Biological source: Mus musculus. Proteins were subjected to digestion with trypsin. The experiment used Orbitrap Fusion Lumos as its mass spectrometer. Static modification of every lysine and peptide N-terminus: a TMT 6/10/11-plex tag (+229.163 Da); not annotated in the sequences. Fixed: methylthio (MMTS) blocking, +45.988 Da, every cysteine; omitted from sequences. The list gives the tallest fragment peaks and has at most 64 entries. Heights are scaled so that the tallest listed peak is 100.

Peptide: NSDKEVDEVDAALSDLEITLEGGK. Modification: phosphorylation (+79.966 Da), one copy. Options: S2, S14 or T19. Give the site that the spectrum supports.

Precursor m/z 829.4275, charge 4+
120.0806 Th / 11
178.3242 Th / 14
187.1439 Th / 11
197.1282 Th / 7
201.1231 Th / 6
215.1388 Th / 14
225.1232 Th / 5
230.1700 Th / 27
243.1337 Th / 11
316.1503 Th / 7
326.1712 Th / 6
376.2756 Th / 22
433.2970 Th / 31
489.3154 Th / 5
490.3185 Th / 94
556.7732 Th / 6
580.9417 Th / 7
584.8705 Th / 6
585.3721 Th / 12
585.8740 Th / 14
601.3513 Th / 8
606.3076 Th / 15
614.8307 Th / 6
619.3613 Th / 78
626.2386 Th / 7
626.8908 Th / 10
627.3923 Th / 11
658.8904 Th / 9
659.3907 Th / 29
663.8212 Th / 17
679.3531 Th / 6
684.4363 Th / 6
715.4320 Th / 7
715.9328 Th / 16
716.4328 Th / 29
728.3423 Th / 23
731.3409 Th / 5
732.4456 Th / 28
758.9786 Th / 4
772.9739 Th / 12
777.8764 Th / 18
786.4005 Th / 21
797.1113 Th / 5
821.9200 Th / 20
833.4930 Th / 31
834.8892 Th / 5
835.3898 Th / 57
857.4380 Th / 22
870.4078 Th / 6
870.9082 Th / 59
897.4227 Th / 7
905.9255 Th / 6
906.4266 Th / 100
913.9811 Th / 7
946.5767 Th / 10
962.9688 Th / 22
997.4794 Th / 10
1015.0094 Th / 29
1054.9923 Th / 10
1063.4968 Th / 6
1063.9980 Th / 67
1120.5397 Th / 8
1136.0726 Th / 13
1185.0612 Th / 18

The evidence from b(10)²⁺ at 835.3898, b(11)²⁺ at 870.9082 and b(12)²⁺ at 906.4266 fits S2 and not S14. Ion(s) b(11)²⁺ at 870.9082, b(12)²⁺ at 906.4266 and b(15)²⁺ at 1063.9980: match for S2, no match for T19. Localized to S2: NS(ph)DKEVDEVDAALSDLEITLEGGK.

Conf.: 99%
Ion assignments: IT-CO internal (187.1439); IT-H2O internal (197.1282); LS internal (201.1231); IT internal (215.1388); LE-H2O internal (225.1232); tag ion (230.1700); LE internal (243.1337); LSD internal (316.1503); y(1) (376.2756); y(2) (433.2970); y(3) (490.3185); b(5)²⁺ (556.7732); y(4)-H2O (601.3513); b(6)²⁺ (606.3076); b(7)-H3PO4²⁺ (614.8307); y(4) (619.3613); b(3) (626.2386); b(7)²⁺ (663.8212); b(8)-H3PO4²⁺ (679.3531); b(8)²⁺ (728.3423); y(5) (732.4456); b(9)²⁺ (777.8764); b(10)-H3PO4²⁺ (786.4005); b(11)-H3PO4²⁺ (821.9200); y(6) (833.4930); b(10)²⁺ (835.3898); b(12)-H3PO4²⁺ (857.4380); b(11)²⁺ (870.9082); b(12)-H2O²⁺ (897.4227); b(12)²⁺ (906.4266); b(13)-H3PO4²⁺ (913.9811); y(7) (946.5767); b(13)²⁺ (962.9688); b(14)-H2O²⁺ (997.4794); b(15)-H3PO4²⁺ (1015.0094); b(15)-H2O²⁺ (1054.9923); b(15)²⁺ (1063.9980); b(16)²⁺ (1120.5397); b(17)-H3PO4²⁺ (1136.0726); b(17)²⁺ (1185.0612)